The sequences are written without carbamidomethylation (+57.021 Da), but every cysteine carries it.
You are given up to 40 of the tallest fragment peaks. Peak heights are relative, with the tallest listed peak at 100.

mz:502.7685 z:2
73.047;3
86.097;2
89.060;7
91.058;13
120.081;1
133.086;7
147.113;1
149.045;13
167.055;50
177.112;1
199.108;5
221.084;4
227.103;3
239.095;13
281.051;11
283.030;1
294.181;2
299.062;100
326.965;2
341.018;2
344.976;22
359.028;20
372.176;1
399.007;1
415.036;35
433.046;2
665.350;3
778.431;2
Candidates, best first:
1) [Delta:H(2)C(2)]-EAIEELFK - toss-up, 40%
Measured neutral mass: 1003.522 Da
Peak identities:
- a2, 199.108
- y5, 665.350
- b2, 227.103
- y6, 778.431
- imm L/I, 86.097
- y2, 294.181
- y1, 147.113
- imm F, 120.081

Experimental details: The sample comes from Nitrososphaera viennensis EN76. Sample details: strain: EN76; material: membrane fraction; medium: freshwater medium with ammonium chloride and pyruvate; setting: continuous bioreactor culture; extract: n-dodecyl-beta-D-maltoside solubilised membrane proteins, gel bands. The proteins had been digested by trypsin. Instrument | Q Exactive HF. Charge deconvolution was applied to those fragments whose charge was readable.